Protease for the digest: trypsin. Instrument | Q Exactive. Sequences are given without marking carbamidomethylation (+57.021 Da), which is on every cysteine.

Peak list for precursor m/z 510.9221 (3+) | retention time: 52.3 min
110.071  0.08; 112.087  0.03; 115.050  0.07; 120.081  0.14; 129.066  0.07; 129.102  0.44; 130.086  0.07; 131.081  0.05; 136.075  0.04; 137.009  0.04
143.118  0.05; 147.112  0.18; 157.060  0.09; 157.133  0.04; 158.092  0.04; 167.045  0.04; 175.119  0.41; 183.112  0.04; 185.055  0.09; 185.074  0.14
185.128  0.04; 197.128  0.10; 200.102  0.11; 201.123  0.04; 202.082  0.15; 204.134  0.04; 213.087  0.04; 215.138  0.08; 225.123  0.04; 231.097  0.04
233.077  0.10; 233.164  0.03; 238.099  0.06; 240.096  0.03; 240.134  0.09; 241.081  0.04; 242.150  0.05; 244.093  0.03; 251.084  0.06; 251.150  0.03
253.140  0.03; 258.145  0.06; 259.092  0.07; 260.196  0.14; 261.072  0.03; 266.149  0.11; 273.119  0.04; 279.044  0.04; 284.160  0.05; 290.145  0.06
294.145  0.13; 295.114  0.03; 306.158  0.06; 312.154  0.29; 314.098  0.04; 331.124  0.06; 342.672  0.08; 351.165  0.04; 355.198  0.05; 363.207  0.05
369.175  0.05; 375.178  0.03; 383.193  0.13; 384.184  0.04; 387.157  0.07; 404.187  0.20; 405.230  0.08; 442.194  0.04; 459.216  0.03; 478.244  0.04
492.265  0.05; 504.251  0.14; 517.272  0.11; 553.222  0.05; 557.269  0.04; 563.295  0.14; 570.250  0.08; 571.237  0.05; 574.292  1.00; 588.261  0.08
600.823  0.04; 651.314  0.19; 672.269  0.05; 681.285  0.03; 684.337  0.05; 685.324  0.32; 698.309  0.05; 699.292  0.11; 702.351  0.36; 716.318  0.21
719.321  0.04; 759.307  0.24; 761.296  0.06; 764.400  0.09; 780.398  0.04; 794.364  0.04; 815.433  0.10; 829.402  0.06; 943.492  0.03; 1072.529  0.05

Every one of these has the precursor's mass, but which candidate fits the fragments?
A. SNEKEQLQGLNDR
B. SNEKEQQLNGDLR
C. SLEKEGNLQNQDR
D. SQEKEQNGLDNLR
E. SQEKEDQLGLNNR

A

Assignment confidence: 99%
Labelled peaks: immonium R-NH3 at 112.087 | y1-NH3 at 158.092 | y1 at 175.119 | b2-NH3 at 185.055 | b2 at 202.082 | EK-H2O internal at 240.134 | QL internal at 242.150 | NE internal at 244.093 | EK internal at 258.145 | y2-NH3 at 273.119 | y2 at 290.145 | b3-NH3 at 314.098 | b3 at 331.124 | y6-H2O(2+) at 342.672 | y3-NH3 at 387.157 | y3 at 404.187 | b4-NH3 at 442.194 | b4 at 459.216 | y4 at 517.272 | y5-NH3 at 557.269 | b5-H2O at 570.250 | b5-NH3 at 571.237 | y5 at 574.292 | b5 at 588.261 | y10(2+) at 600.823 | y6-H2O at 684.337 | y6-NH3 at 685.324 | b6-H2O at 698.309 | b6-NH3 at 699.292 | y6 at 702.351 | b6 at 716.318 | y7 at 815.433 | b7 at 829.402 | y8 at 943.492 | y9 at 1072.529